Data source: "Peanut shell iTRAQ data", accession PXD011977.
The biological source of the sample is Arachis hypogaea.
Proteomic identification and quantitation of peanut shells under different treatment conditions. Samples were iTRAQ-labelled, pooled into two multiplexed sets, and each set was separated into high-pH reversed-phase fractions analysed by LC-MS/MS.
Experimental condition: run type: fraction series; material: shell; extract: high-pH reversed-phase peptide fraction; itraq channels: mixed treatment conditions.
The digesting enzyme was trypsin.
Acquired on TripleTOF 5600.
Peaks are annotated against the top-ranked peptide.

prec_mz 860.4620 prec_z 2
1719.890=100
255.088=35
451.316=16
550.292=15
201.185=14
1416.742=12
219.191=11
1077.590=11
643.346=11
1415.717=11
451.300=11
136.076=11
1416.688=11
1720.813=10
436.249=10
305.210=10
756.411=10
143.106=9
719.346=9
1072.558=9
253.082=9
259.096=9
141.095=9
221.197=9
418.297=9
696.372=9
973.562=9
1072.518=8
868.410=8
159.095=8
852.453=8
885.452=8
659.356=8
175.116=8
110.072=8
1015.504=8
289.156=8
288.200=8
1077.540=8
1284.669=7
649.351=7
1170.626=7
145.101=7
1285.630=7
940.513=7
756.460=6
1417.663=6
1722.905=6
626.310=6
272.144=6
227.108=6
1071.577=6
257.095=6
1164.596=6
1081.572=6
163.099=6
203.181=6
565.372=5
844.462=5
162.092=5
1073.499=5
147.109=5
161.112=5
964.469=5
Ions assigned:
- 175.116: y1 +R
- 288.200: y2 +L
- 643.346: y5 +PEE
- 756.411: y6 +I
- 885.452: y7 +E
- 1170.626: y9 +VW
- 1284.669: y10 +N
- 436.249: b1 +(+304.21)-M
- 550.292: b2 +N
- 649.351: b3 +V
- 964.469: b5 +WE
- 1077.590: b6 +I
- 626.310: y5-NH3
- 1285.630: b8-H2O
- 1719.890: precursor
- 305.210: intact tag
ID: (+304.21)-MNVWEIPEELR, probability 0.99
Formula: C70[13C]7H122N19[15N]O22S | Monoisotopic mass: 1718.8968 Da | Mass error: +7.3 ppm | Protein match: Calcineurin-like phosphoesterase domain-containing protein (Ahy_A02g005594, A0A445E7C4) | Residues: 263-273 | Neutral mass: 1718.909 Da | Order taken from the database: P7-E9